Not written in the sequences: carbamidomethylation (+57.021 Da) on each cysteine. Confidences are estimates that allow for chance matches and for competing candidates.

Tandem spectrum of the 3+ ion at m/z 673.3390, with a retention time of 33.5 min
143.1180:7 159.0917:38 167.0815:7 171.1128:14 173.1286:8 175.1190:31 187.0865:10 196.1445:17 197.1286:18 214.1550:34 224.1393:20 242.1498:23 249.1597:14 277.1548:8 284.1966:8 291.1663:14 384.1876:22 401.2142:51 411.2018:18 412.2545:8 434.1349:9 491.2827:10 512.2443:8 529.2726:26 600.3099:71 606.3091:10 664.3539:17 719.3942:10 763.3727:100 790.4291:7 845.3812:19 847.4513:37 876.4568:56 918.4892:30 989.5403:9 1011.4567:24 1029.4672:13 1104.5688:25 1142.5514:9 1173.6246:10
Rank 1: VALQGNM[Oxidation]DPSILYAQPER
P(correct): 0.99
Theoretical neutral mass: 2016.9939 Da | Mass error: +0.6 ppm | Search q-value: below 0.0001 | Residues the ladder does not order: V1-A2, G5-D8, P9-S10, P16-E17
Peaks accounted for: 763.3727 y6+; 600.3099 y5+; 876.4568 y7+; 401.2142 y3+; 214.1550 internal-LQ-CO; 175.1190 y1+; 529.2726 y4+; 1011.4567 b10-H2O+; 242.1498 internal-LQ; 384.1876 y3-NH3+; 845.3812 b8+; 249.1597 internal-LY-CO; 171.1128 b2+; 1029.4672 b10+; 1173.6246 y10+; 989.5403 y8+; 434.1349 internal-GNM[Oxidation]D; 1142.5514 b11+; 284.1966 b3+; 412.2545 b4+; 277.1548 internal-LY; 512.2443 y4-NH3+; 143.1180 a2+

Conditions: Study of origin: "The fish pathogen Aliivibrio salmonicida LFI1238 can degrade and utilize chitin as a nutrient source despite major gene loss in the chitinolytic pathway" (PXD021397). Source species: Aliivibrio salmonicida LFI1238. Sample conditions: strain: LFI1238; medium: minimal medium with 1% beta-chitin as sole carbon source; time: mid-exponential phase. Digest: trypsin. The peptide ions were fragmented by HCD; the mass spectrometer was Q Exactive.